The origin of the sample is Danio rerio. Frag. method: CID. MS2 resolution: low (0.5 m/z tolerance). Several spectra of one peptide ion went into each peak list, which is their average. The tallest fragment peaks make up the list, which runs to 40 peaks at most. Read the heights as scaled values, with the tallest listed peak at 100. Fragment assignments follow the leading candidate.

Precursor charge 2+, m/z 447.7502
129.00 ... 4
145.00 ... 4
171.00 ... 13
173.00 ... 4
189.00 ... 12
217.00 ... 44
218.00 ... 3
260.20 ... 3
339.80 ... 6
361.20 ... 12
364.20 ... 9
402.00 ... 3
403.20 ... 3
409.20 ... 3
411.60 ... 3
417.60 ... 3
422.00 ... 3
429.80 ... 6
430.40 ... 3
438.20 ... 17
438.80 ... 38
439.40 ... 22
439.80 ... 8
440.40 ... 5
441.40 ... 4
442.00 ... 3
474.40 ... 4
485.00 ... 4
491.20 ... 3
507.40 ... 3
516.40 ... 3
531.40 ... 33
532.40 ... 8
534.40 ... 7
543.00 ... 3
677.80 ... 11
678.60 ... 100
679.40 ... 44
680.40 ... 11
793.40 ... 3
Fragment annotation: y2 +LK (260.20) | y3 +T (361.20) | y4 +L (474.40) | y5 +G (531.40) | y6 +F (678.60) | y6²⁺ (339.80) | y7 +D (793.40) | b2 +TD (217.00) | b3 +F (364.20) | b5 +GL (534.40) | b4-H2O (403.20) | b5-H2O (516.40) | a2 (189.00) | parent-H2O²⁺ (438.80) | y5 M+1 (532.40) | y6 M+1 (679.40)
Putative peptide: TDFGLTLK
Match confidence: 0.99
Theoretical neutral mass: 893.4858 Da; Intensity explained: 70%; Backbone bonds with an ion: 6 of 7; Stretches of unproven order: L7-K8